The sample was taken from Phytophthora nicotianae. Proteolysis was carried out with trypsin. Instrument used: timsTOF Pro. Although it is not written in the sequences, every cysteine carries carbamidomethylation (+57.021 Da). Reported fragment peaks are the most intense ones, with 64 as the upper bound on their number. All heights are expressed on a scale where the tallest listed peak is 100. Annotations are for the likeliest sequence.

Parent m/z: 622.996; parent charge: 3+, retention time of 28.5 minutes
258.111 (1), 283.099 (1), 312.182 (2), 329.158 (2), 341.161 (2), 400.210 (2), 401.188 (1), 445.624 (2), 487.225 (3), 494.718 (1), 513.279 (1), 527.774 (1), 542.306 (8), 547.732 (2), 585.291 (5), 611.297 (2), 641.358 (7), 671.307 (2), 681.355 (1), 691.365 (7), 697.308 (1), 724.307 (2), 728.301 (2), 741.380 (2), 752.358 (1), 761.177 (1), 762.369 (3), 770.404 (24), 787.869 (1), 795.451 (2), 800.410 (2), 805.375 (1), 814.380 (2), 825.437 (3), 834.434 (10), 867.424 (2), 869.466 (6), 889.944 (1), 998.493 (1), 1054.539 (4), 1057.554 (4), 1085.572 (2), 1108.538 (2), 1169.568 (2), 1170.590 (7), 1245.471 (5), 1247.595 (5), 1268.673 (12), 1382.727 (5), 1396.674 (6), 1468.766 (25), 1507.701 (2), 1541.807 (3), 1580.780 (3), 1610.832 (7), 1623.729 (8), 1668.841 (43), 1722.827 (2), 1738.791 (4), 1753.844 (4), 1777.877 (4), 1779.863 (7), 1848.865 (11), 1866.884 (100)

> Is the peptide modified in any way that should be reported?
The answer is no.

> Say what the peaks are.
312.182 -> y2 +HR, 641.358 -> y5 +VMV, 770.404 -> y6 +E, 869.466 -> y7 +V, 1054.539 -> y9 +GQ, 527.774 -> y9^2+, 1169.568 -> y10 +D, 585.291 -> y10^2+, 691.365 -> y12^2+ +LV, 1468.766 -> y13 +S, 1610.832 -> y15 +AA, 834.434 -> y16^2+ +G, 998.493 -> b11, 825.437 -> y16-18^2+, 1777.877 -> y17-18, 889.944 -> y17-17^2+, 681.355 -> b8-17

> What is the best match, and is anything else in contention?
AQGAASLVDGQVEVMVHR, fairly confident